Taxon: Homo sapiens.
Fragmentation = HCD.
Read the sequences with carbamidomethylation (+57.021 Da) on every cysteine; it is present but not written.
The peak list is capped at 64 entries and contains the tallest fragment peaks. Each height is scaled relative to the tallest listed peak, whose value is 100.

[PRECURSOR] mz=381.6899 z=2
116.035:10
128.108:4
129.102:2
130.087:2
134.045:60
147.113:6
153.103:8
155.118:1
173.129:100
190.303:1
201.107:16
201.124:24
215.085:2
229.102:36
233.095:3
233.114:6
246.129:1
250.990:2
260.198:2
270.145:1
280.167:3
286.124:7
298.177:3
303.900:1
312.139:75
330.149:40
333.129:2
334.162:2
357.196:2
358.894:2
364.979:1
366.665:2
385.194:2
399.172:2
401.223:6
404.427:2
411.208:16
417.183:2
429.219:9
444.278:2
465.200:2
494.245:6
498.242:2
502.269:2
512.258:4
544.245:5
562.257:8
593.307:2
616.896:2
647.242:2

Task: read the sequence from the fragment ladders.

The precursor m/z of 381.6899 at charge 2+ translates to a neutral mass of 761.365 Da.

Reading the y ions from the C-terminus, with water plus a proton (19.018) as the start:
y1 134.045: +115.027 = D
y2 233.114: +99.069 = V
y3 334.162: +101.048 = T
y4 465.200: +131.038 = M
y5 562.257: +97.057 = P
Going from the last y ion to the whole peptide (MH+): 200.12 = a gap (could be L/I + S, or T + V, in either order)

Start at 1.007 (a proton) and follow the b series from the N-terminus:
b2 201.124: +200.117 = a gap (could be L/I + S, or T + V, in either order)
b3 298.177: +97.053 = P
b4 429.219: +131.042 = M
Beyond the last b ion, up to the whole peptide (MH+, less water): 315.14 = a gap, left open

These singly charged ions give only part of the sequence: <200.117>PMTVD.

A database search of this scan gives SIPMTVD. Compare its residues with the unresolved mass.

SI accounts for the 200.117 gap (calc. 200.116).
Total: 761.363 Da calculated, 761.365 Da from the precursor.

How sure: very strong, 98%
Labelled peaks: [(134.05, "y1+"), (233.11, "y2+"), (334.16, "y3+"), (465.20, "y4+"), (562.26, "y5+"), (201.12, "b2+"), (298.18, "b3+"), (429.22, "b4+"), (116.04, "y1-H2O+"), (544.25, "y5-H2O+"), (280.17, "b3-H2O+"), (411.21, "b4-H2O+"), (512.26, "b5-H2O+"), (173.13, "a2+"), (401.22, "a4+"), (201.11, "int PM-CO"), (215.09, "int MT-H2O"), (229.10, "int PM"), (233.10, "int MT"), (312.14, "int PMT-H2O"), (330.15, "int PMT")]